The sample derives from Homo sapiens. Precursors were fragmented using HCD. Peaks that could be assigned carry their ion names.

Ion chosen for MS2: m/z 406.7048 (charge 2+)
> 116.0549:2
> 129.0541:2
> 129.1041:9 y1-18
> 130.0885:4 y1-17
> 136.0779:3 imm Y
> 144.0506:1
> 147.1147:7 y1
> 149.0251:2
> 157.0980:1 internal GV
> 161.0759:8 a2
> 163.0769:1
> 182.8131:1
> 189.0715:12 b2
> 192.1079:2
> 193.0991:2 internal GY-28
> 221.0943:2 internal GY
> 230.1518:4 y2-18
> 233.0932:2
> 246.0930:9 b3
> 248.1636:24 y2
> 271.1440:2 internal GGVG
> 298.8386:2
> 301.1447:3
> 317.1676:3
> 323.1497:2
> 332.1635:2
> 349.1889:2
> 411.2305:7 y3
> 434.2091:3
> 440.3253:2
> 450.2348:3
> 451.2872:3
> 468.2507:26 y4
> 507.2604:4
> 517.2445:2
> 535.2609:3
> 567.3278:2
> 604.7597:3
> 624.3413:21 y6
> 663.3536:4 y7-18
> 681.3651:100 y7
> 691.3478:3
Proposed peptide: MGGVGYTK (almost certain, 99%)
PTMs: none
Formula: C35H57N9O11S
Calculated mass: 811.3898 Da
Backbone bonds with an ion: 7 of 7
Taxon: Homo sapiens
Observed mass: 811.395 Da